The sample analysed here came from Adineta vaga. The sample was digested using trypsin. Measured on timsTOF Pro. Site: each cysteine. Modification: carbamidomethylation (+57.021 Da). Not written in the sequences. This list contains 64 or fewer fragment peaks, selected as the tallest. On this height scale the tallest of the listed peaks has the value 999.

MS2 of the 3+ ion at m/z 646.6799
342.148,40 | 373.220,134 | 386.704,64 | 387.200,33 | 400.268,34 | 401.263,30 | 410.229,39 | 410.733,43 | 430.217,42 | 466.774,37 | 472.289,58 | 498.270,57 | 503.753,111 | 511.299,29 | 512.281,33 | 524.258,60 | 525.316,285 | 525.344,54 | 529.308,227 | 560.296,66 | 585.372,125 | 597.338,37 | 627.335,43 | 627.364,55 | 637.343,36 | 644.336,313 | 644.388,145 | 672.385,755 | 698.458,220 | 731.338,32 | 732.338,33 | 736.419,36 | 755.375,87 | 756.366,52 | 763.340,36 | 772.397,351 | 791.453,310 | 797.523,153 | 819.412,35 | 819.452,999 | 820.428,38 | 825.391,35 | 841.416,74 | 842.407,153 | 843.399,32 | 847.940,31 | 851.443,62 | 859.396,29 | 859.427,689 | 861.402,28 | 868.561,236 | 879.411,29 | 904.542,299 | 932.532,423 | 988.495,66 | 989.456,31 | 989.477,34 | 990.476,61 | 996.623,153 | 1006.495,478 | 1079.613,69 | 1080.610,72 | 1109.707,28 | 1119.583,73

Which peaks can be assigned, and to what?
y3 400.268, y4 529.308, y5 644.336, y6 772.397, y6^2 386.704, y7 859.427, y7^2 430.217, y8 1006.495, y8^2 503.753, y9 1119.583, y9^2 560.296, b5 525.316, b6 672.385, b7 819.452, b7^2 410.229, b8 932.532, b8^2 466.774, b9 1079.613, b14^2 847.940, y4-H2O 511.299, y4-NH3 512.281, y6-NH3 755.375, y7-H2O 841.416, y7-NH3 842.407, y8-H2O 988.495, y8-NH3 989.477, a6 644.388, a7 791.453, a8 904.542, b9 iso1 1080.610

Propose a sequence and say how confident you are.
#1 RPLSAFFIFSQDERPK	99%

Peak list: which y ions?
y3, y4, y5, y6, y7, y8 and y9.